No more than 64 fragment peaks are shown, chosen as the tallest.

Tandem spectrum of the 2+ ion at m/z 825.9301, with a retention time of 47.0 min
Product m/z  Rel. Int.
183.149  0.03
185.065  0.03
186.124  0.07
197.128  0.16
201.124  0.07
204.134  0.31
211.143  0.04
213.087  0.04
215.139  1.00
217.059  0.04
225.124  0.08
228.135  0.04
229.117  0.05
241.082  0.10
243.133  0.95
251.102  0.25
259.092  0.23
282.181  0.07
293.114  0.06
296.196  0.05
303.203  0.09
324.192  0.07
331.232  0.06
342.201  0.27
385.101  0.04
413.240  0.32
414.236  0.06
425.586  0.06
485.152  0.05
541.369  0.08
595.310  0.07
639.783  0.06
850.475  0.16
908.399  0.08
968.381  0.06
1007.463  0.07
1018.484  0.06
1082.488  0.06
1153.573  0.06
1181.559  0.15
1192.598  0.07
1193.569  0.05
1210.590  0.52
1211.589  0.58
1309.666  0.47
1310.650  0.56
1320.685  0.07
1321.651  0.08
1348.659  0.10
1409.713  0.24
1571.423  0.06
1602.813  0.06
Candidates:
- ELVVGGMDRVYEVGK | confident, 99%
Calculated mass: 1649.8447 Da; Error: +0.6 ppm; Intensity explained: 61%; Backbone bonds with an ion: 8 of 14; Source protein: Lysine--tRNA ligase (LMXM_15_0230, E9AQ24); Protein positions: 293-307; Organism: Leishmania mexicana
Annotated peaks:
mz,ion
204.13,y2
303.20,y3
595.31,y5
850.48,y7
1153.57,y10
1210.59,y11
1309.67,y12
243.13,b2
342.20,b3
1348.66,b12
186.12,y2-18
414.24,y4-18
1192.60,y11-18
1193.57,y11-17
225.12,b2-18
324.19,b3-18
215.14,a2
201.12,EV-28 internal
229.12,EV internal
293.11,YE internal
1211.59,y11 iso1

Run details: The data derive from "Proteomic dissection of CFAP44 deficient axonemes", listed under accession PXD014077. Organism(s): Leishmania mexicana MHOM/GT/2001/U1103. Recorded for this sample: strain: MHOM/GT/2001/U1103 Cas9 T7; material: flagellar skeletons (axonemes) of promastigotes; genotype: parental (Cas9 T7); extract: detergent- and salt-insoluble flagellar skeleton fraction. Proteins were subjected to digestion with trypsin. Spectra were acquired by HCD fragmentation; the instrument was Q Exactive.